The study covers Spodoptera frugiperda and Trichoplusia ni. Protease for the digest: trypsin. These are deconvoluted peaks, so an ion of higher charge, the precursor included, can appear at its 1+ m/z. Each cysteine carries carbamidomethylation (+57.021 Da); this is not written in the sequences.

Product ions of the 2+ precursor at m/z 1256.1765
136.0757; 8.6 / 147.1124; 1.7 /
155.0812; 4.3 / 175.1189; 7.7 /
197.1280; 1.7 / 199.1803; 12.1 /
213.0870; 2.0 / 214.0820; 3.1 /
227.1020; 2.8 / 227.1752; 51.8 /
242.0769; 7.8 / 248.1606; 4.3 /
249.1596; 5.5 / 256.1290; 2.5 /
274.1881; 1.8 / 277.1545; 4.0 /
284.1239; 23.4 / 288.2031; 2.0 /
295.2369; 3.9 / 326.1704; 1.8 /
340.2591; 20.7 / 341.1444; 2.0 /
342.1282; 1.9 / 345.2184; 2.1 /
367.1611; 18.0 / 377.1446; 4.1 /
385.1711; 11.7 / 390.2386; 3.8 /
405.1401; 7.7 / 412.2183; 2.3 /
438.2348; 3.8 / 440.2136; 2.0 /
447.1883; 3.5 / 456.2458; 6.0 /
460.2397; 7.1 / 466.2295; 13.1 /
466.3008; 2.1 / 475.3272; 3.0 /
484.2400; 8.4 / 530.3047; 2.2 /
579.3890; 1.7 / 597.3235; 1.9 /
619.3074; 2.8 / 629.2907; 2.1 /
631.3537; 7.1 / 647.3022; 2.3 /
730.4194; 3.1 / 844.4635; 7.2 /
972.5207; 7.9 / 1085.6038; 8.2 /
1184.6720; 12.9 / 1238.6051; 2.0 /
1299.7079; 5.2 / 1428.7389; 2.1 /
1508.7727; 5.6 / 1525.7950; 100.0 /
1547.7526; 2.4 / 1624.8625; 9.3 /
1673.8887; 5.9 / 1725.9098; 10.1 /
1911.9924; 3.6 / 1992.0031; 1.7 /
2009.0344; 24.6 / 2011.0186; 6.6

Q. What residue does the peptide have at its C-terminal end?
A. Arginine, written R.

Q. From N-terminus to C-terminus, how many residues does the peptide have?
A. It contains 22 residues.

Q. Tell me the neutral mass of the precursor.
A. The value is 2510.338 Da, the product of (m/z − 1.00728) and 2.

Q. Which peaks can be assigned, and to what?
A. 175.1189: y1 +R, 288.2031: y2 +I, 530.3047: y4 +NQ, 631.3537: y5 +T, 730.4194: y6 +V, 844.4635: y7 +N, 972.5207: y8 +Q, 1085.6038: y9 +L, 1184.6720: y10 +V, 1299.7079: y11 +D, 1428.7389: y12 +E, 1525.7950: y13 +P, 1624.8625: y14 +V, 1725.9098: y15 +T, 2009.0344: y18 +PGE, 227.1752: b2 +LL, 340.2591: b3 +I, 1508.7727: y13-NH3, 1992.0031: y18-NH3, 199.1803: a2, 155.0812: int. PG, 197.1280: int. VP, 227.1020: int. PE, 249.1596: int. IY-CO, 277.1545: int. IY, 284.1239: int. PGE, 326.1704: int. VPE, 342.1282: int. PED, 385.1711: int. PGET, 390.2386: int. LIY, 447.1883: int. YPGE, 456.2458: int. DVLQ, 484.2400: int. PGETV, 136.0757: imm. Y

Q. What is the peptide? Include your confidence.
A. LLIYPGETVPEDVLQNVTNQIR, very strong

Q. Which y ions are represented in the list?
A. y1, y2, y4, y5, y6, y7, y8, y9, y10, y11, y12, y13, y14, y15 and y18.

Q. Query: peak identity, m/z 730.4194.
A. The signal at m/z 730.4194 is annotated y6: the last 6 residues (VTNQIR), charge 1+.

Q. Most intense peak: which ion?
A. The signal at m/z 1525.7950 corresponds to y13, namely the last 13 residues (PEDVLQNVTNQIR), charge 1+.

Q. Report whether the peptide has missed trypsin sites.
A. Zero missed sites.